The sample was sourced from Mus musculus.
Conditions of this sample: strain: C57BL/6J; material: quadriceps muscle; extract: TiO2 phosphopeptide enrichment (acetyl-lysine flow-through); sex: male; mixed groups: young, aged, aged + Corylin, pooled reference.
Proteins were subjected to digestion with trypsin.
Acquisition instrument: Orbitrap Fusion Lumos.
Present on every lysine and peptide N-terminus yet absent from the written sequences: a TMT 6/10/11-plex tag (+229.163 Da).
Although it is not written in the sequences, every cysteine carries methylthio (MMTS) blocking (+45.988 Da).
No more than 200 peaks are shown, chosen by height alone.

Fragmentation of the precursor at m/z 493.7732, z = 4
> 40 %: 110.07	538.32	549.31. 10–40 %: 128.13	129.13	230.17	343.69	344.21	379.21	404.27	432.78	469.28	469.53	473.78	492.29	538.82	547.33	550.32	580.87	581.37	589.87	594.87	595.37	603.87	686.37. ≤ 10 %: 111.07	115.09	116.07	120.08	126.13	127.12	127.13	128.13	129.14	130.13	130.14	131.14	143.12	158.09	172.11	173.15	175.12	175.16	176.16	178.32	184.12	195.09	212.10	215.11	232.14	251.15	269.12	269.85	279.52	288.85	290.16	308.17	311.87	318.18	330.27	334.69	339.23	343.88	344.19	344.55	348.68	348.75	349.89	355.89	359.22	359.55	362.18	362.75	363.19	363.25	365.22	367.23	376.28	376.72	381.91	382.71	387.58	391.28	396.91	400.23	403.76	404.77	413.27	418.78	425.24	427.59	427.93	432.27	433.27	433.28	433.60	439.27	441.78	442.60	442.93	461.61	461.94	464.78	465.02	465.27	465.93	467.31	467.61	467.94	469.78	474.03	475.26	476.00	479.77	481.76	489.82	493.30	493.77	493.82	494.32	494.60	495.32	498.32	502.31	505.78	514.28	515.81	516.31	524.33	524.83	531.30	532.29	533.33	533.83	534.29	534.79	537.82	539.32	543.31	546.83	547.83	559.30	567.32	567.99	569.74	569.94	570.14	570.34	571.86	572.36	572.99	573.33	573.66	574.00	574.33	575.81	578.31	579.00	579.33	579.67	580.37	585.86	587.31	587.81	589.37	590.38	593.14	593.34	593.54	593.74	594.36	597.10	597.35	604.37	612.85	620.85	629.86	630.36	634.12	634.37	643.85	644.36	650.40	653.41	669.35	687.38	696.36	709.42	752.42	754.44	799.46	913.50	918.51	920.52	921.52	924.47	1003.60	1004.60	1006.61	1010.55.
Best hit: HKT[Phospho]GPNLHGLFGR, very strong, 99%
Chemical formula: C80[13C]8H141N24[15N]2O23P
Calculated mass: 1971.0610 Da
Intensity explained: 60%
Order taken from the database: G9-L10
Fragment matches:
549.31,y5
538.32,b6-98(2+)
110.07,imm(H)
686.37,y6
538.82,b6-98(2+) isotope
594.87,b7-98(2+)
343.69,y6(2+)
469.28,precursor-98(4+)
550.32,y5 isotope
469.53,precursor-98(4+) isotope
404.27,b3-98(2+)
230.17,whole tag
432.78,b4-98(2+)
129.13,reporter ion
128.13,reporter ion
595.37,b7-98(2+) isotope
379.21,y3
587.31,b6(2+)
362.18,y3-17
127.13,reporter ion
126.13,reporter ion
362.75,b2(2+)
128.13,reporter ion
129.14,reporter ion
175.12,y1
120.08,imm(F)
687.38,y6 isotope
344.19,y6(2+) isotope
130.13,reporter ion
130.14,reporter ion
493.77,precursor(4+)
131.14,reporter ion
404.77,b3-98(2+) isotope
195.09,int HG
367.23,b1
215.11,y2-17
158.09,y1-17
643.85,b7(2+)
799.46,y7
587.81,b6(2+) isotope
532.29,y5-17
433.28,b4-98(2+) isotope
127.12,reporter ion
913.50,y8
232.14,y2
308.17,int LHG
212.10,int PN
363.25,b2(2+) isotope
400.23,y7(2+)
339.23,a1
669.35,y6-17
505.78,y9(2+)
644.36,b7(2+) isotope
575.81,y11-98(2+)
251.15,int LH
184.12,b1(2+)
1010.55,y9
534.79,y10(2+) isotope
578.31,b6-18(2+)
469.78,precursor-98(4+) 2nd isotope
481.76,b4(2+)
318.18,int GLF
111.07,imm(H) isotope
534.29,y10(2+)
754.44,y12-98(2+)
363.19,y3-17 isotope
269.12,int GPN